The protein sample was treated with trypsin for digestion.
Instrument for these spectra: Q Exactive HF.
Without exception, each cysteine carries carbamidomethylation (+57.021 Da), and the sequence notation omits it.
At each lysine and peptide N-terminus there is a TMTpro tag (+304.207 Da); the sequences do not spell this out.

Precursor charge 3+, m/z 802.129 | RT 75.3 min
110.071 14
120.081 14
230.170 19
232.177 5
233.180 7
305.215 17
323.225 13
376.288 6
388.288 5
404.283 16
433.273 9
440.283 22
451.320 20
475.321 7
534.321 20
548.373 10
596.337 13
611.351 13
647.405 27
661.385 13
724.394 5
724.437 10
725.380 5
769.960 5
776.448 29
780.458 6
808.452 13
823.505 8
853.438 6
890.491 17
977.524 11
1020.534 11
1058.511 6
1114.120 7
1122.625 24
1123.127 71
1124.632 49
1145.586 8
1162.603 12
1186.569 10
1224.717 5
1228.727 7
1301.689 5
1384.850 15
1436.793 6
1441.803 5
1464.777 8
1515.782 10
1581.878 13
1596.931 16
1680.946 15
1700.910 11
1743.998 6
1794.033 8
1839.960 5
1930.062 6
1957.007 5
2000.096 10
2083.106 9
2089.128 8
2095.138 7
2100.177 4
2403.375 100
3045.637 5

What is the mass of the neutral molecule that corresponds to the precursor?
A neutral mass of 2403.365 Da follows from (m/z − 1.00728) × 3.

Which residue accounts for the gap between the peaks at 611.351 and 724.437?
The spacing of 113.086 matches leucine or isoleucine (L/I), whose residue mass is 113.084.

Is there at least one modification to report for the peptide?
No reportable modification.

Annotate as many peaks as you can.
ion	m/z
immonium F	120.081
whole tag	305.215
a1+	376.288
b1+	404.283
y1+	451.320
b2+	475.321
y2+	611.351
b4+	661.385
y3+	724.437
internal DKEV	776.448
a5+	780.458
b5+	808.452
y4+	823.505
b7+	1020.534
y6+	1384.850
b9+	1581.878
y8+	1596.931
b10+	1680.946
y9+	1743.998
b11+	1794.033
y11+	1930.062

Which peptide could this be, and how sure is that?
VAGEFPDKEVICK
Assignment confidence: high, 99%
Alternatives: none close

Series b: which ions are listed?
b1, b2, b4, b5, b7, b9, b10 and b11.

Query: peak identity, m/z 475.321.
Ion: b2+. m/z: 475.321. Corresponds to the first 2 residues (VA), charge 1+.